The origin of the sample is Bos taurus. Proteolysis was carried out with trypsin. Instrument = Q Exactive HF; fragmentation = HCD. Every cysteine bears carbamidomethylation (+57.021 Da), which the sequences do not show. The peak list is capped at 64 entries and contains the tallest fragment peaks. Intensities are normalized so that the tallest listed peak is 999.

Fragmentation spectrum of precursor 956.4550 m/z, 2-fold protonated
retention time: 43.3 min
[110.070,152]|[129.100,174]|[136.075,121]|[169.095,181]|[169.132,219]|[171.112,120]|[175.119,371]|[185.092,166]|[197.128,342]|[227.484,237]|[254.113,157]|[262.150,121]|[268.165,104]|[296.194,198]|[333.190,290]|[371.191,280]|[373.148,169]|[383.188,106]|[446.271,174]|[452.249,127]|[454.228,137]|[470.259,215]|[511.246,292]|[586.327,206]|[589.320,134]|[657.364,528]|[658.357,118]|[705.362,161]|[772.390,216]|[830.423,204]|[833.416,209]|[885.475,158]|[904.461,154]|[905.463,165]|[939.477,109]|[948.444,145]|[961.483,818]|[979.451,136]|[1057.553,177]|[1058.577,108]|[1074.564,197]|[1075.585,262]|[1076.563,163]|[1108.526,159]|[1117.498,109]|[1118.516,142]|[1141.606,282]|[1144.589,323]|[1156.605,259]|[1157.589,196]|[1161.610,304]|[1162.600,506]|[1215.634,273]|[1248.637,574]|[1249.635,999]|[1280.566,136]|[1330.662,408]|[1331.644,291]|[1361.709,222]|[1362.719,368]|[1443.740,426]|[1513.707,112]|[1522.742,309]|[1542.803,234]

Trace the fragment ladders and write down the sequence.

The precursor at m/z 956.4550 with charge 2+ has a neutral mass of 1910.895 Da.

The y series goes from the C-terminus, and its starting value is water plus a proton (19.018):
y1 175.119: +156.101 = R
y2 262.150: +87.031 = S
y3 333.190: +71.040 = A
y4 446.271: +113.081 = L/I
y6 705.362: +259.091 = possibly C(+57.02) + V, or M + Q
y7 833.416: +128.054 = Q
y8 904.461: +71.045 = A
y9 961.483: +57.022 = G
y10 1074.564: +113.081 = L/I
y11 1161.610: +87.046 = S
y12 1248.637: +87.027 = S
y13 1361.709: +113.072 = L/I
Delta (MH+ - last y): 550.19 = residues left unassigned

Combined: (550.19 Da)LSSLGAQ(259.091 Da)LASR. These steps give only the mass of each gap. L = Leu or Ile.

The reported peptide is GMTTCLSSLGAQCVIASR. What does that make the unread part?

GMTTC[Carbamidomethyl] weighs 550.188, for the gap of 550.19.
C[Carbamidomethyl]V weighs 259.099, for the gap of 259.091.
The peptide's calculated mass is 1910.901 Da.

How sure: 0.99
Peak labels: y1 (175.119) | y2 (262.150) | y3 (333.190) | y4 (446.271) | y6 (705.362) | y7 (833.416) | y8 (904.461) | y9 (961.483) | y10 (1074.564) | y11 (1161.610) | y12 (1248.637) | y13 (1361.709) | y10-NH3 (1057.553) | y11-NH3 (1144.589) | b4-H2O (373.148) | y8 iso1 (905.463) | y13 iso1 (1362.719)
Looks chimeric with: SSPVVIDASTAIDAPSNLR (2+), giving b4 (371.191) | b5 (470.259) | y5 (586.327) | y6 (657.364) | y7 (772.390) | y8 (885.475) | b12 (1141.606) | y12 (1215.634) | y13 (1330.662) | y14 (1443.740) | y15 (1542.803)